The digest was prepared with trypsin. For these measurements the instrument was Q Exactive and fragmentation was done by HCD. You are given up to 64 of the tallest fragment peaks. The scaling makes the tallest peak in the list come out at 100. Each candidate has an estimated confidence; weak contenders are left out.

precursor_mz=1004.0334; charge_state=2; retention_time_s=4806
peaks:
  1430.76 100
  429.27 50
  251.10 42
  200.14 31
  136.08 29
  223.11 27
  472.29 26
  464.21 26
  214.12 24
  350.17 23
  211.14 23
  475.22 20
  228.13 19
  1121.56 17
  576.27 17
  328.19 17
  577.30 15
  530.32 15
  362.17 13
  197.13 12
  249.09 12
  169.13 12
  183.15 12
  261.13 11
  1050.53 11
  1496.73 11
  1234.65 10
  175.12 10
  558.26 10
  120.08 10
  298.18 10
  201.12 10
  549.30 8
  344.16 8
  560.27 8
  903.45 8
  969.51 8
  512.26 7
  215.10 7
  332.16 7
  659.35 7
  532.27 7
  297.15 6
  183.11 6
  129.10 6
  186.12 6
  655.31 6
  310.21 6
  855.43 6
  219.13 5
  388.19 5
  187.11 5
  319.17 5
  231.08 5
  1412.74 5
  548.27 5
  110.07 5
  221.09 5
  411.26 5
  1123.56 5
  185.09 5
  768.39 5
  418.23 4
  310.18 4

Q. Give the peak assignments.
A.
- 175.12: y1+
- 472.29: y4+
- 903.45: y8+
- 1050.53: y9+
- 1121.56: y10+
- 1234.65: y11+
- 1430.76: y13+
- 251.10: b2+
- 350.17: b3+
- 464.21: b4+
- 577.30: b5+
- 1412.74: y13-H2O+
- 332.16: b3-H2O+
- 560.27: b5-NH3+
- 223.11: a2+
- 549.30: a5+
- 169.13: internal PV-CO
- 183.15: internal IP-CO
- 185.09: internal SP
- 186.12: internal VN-CO
- 197.13: internal PV
- 200.14: internal NI-CO
- 211.14: internal IP
- 214.12: internal VN
- 228.13: internal NI
- 298.18: internal SPL
- 310.21: internal IPV
- 120.08: F immonium
- 136.08: Y immonium

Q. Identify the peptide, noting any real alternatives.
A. SYVNIPVIAFTNTDSPLR
How sure: 0.99

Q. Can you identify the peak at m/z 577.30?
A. The peak at m/z 577.30 belongs to b5+, i.e. the first 5 residues (SYVNI), charge 1+.

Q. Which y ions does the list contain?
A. y1, y4, y8, y9, y10, y11 and y13.

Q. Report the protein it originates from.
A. Small ribosomal subunit protein uS2 (sta, P38979), residues 138 to 155 (other genes whose proteins hold it: 1).